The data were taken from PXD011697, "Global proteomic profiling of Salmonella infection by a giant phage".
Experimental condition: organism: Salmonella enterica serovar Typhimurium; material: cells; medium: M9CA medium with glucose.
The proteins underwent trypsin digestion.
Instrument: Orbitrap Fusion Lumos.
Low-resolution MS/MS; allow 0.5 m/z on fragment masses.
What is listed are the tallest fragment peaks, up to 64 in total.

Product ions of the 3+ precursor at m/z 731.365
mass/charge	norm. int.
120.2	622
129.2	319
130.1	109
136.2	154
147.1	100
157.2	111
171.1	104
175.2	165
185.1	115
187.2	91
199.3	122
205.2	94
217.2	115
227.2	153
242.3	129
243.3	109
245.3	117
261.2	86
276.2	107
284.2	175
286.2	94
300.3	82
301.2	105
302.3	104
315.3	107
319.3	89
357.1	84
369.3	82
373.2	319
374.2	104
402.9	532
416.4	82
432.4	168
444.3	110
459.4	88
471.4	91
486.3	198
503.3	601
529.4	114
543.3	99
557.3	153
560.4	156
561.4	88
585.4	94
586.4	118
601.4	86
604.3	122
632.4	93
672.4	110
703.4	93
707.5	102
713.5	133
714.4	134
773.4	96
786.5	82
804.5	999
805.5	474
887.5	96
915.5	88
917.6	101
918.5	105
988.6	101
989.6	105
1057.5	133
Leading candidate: SNDGETPEGIGFAIPFQLATK
Assignment confidence: tentative
Close rivals: SNDGETPEGLGFAIPFQLATK (tentative)
Labelled peaks for the leading candidate:
ion	m/z
y7	804.5
immonium F	120.2
b5	503.3
y7^2	402.9
y7 M+1	805.5
y1-18	129.2
y4	432.4
y5	560.4
b11	1057.5
b6	604.3
b2-17	185.1
b11^2	529.4
y3-18	301.2
y6	707.5
y9	988.6
y8	917.6
y1	147.1
b9	887.5
y3	319.3
y8^2	459.4
b4-17	357.1